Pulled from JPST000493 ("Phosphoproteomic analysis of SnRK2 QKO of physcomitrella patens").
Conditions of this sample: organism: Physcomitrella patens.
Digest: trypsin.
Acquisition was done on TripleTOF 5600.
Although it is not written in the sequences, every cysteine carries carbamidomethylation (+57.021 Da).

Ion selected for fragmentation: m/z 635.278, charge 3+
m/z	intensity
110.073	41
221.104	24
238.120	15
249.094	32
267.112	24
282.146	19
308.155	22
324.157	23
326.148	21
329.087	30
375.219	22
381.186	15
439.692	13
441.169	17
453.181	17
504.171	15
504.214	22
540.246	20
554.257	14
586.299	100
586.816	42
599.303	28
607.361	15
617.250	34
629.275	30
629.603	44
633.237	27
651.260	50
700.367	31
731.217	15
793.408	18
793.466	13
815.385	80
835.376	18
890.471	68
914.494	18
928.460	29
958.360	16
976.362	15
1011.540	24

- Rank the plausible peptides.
  EHWS(+79.97)ELNLDTSHVEK
Match confidence: 0.99

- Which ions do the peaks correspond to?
  815.385,y7
651.260,b5-H3PO4
629.603,precursor-NH3+++
110.073,immonium H
249.094,b2-H2O
700.367,y6
629.275,precursor-H2O+++
928.460,y8
599.303,y5
267.112,b2
375.219,y3
453.181,b3
441.169,internal-DTSH
958.360,b7-H2O
731.217,b5-H2O
976.362,b7
439.692,b7-H3PO4++

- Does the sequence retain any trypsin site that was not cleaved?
  It has none.

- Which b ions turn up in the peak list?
  b2, b3 and b7.

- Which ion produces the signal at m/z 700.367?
  Assignment for m/z 700.367: y6, i.e. the last 6 residues (TSHVEK), charge 1+.

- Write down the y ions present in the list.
  y3, y5, y6, y7 and y8.